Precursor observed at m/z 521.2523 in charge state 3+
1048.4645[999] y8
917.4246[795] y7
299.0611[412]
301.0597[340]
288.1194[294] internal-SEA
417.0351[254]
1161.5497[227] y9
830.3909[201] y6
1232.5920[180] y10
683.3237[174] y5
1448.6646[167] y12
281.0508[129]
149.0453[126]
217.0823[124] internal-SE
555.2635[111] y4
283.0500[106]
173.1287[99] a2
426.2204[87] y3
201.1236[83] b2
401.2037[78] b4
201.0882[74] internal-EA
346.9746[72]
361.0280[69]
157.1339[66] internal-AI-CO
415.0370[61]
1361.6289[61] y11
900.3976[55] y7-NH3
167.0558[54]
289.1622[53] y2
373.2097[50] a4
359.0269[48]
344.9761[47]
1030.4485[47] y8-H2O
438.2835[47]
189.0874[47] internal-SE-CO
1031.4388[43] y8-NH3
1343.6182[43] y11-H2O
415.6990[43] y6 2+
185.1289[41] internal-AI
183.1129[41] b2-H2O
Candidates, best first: {"ISEAIMSFQEHNR": "confident"}
PTMs: none | Theoretical neutral mass: 1560.7355 Da | Explained intensity: 71% | Cleavages seen: 11 of 12 | Precursor neutral mass: 1560.735 Da

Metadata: Species in the dataset: Spodoptera frugiperda and Trichoplusia ni. Recorded for this sample: strain: High Five; material: cells; extract: tryptic peptides, high pH reversed-phase prefractionated; method: MaxQuant Andromeda peak list, HCD FTMS. Protease used: trypsin. Peaks come from MaxQuant's processed lists, in which most multiply charged fragments are given as 1+.